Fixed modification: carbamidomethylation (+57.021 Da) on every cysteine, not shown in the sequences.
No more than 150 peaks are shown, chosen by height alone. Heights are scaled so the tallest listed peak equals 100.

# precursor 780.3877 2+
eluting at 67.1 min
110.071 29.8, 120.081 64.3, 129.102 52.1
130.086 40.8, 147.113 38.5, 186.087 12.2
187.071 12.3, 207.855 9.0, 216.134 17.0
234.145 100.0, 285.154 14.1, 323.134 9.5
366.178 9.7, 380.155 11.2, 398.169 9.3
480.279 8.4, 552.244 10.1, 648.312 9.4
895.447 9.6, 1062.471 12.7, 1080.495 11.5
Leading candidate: EGATGIHDIADFVSK, fairly high
Elemental formula: C68H106N18O24
Mass error: -1.2 ppm
Matched intensity: 82%
Fragment annotation: 110.07 is immonium H | 120.08 is immonium F | 129.10 is y1-H2O+ | 130.09 is y1-NH3+ | 147.11 is y1+ | 187.07 is b2+ | 216.13 is y2-H2O+ | 234.15 is y2+ | 366.18 is internal IHD | 398.17 is b5-H2O+ | 480.28 is y4+ | 648.31 is b7-H2O+ | 1080.50 is b11+

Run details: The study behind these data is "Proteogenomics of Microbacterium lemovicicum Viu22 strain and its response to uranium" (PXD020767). Sampled organism(s): Microbacterium sp. LEw-1055. Sample details: strain: Viu22. Enzyme: trypsin. The peptides were measured on Q Exactive HF.